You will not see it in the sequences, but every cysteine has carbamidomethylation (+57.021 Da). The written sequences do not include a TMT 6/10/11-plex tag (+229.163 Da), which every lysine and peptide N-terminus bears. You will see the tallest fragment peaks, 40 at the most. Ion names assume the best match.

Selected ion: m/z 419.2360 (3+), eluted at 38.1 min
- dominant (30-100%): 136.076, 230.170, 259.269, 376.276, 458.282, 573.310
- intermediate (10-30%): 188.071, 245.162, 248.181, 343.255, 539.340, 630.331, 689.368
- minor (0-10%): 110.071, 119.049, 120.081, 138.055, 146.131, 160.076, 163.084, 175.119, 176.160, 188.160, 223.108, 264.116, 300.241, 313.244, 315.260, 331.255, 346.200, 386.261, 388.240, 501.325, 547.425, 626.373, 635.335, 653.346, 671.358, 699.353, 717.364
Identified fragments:
  376.276 y1
  539.340 y2
  626.373 y3
  343.255 b1
  458.282 b2
  573.310 b3
  630.331 b4
  717.364 b5
  699.353 b5-H2O
  315.260 a1
  689.368 a5
  136.076 imm Y
  230.170 cleaved tag
Rank 1: LDDGSYK, almost certain
Mods: only the fixed ones
Chemical formula: C50[13C]8H92N10[15N]2O18
Calculated monoisotopic mass: 1254.6862 Da
Precursor error: +0.0 ppm
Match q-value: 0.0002
Taxon: Bacillus subtilis
Residues the ladder does not order: none

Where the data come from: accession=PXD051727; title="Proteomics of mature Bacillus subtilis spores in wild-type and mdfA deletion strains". Derived from Bacillus subtilis PY79. Sample conditions: strain: PY79; material: mature spores; extract: high pH reversed-phase peptide fraction; fraction: 2. Cleaved with trypsin. Recorded on Orbitrap Fusion.